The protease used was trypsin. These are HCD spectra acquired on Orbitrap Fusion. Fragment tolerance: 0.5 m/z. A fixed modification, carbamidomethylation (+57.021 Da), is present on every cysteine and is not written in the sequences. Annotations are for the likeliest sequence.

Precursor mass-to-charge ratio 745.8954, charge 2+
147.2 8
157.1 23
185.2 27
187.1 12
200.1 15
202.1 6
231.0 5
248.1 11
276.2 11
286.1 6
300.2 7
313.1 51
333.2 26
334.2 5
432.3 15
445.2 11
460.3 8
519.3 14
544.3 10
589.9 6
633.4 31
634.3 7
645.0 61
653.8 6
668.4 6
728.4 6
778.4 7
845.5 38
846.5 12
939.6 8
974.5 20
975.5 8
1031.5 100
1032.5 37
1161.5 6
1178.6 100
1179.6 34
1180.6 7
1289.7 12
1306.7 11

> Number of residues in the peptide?
Its length is 14 residues.

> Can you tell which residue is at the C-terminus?
That is lysine (K).

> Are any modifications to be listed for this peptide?
The answer is no.

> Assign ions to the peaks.
y1 at 147.2, a2 at 157.1, b2 at 185.2, y2 at 276.2, b3 at 313.1, y3 at 333.2, y4 or a4 at 432.3, b4 at 460.3, y5 at 519.3, y11++ at 589.9, y6 at 633.4, y6 iso1 at 634.3, y12-H2O++ at 645.0, y12++ at 653.8, y8 at 845.5, y8 iso1 at 846.5, y9 at 974.5, y9 iso1 at 975.5, y10 at 1031.5, y10 iso1 at 1032.5, y11-NH3 at 1161.5, y11 at 1178.6, y11 iso1 at 1179.6, y12-NH3 at 1289.7, y12 at 1306.7

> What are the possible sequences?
{"LAQFGEVLNSVGEK": 0.99}

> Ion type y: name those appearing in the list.
y1, y2, y3, y5, y6, y8, y9, y10, y11 and y12.

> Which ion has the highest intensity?
For m/z 1178.6, the assignment is y11: the last 11 residues (FGEVLNSVGEK), charge 1+.

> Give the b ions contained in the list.
b2, b3 and b4.

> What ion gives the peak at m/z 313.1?
Ion b3 is the peak at m/z 313.1: the first 3 residues (LAQ), charge 1+.